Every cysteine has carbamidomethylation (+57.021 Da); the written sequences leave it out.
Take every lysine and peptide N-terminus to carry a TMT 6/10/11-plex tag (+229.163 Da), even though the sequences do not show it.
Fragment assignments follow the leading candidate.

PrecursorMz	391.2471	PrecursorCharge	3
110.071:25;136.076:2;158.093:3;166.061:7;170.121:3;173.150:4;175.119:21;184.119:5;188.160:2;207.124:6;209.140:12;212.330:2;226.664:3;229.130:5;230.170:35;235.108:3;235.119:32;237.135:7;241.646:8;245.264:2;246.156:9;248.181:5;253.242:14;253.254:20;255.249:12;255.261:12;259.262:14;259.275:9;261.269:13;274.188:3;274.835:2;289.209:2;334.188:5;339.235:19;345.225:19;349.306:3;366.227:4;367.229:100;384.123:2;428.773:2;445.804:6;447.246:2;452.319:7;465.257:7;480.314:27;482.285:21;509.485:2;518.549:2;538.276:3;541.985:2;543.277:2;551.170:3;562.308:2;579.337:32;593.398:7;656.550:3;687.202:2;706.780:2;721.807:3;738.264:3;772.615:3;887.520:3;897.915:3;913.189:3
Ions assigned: 175.119 = y1 +R, 246.156 = y2 +A, 345.225 = y3 +V, 482.285 = y4 +H, 241.646 = y4^2+, 579.337 = y5 +P, 367.229 = b1 +H, 184.119 = b1^2+, 480.314 = b2 +I, 593.398 = b3 +L, 158.093 = y1-17, 229.130 = y2-17, 465.257 = y4-17, 562.308 = y5-17, 339.235 = a1, 452.319 = a2, 207.124 = internal PH-28, 209.140 = internal HV-28, 235.119 = internal PH, 237.135 = internal HV, 334.188 = internal PHV, 110.071 = H immonium, 230.170 = cleaved tag
Possible sequences:
1) HILPHVAR (confident, 99%)
Chemical formula: C51[13C]4H91N16[15N]O11
Calculated mass: 1170.7189 Da
Precursor error: +0.5 ppm
Matched intensity: 68%
Backbone bonds with an ion: 7 of 7
From protein: ER-derived vesicles protein (MGAL_10B086862, A0A8B6DHY5)

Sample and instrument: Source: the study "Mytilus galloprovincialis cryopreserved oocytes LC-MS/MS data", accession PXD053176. The sample analysed here came from Mytilus galloprovincialis. Proteins were digested with trypsin. Data acquired on LTQ Orbitrap Elite.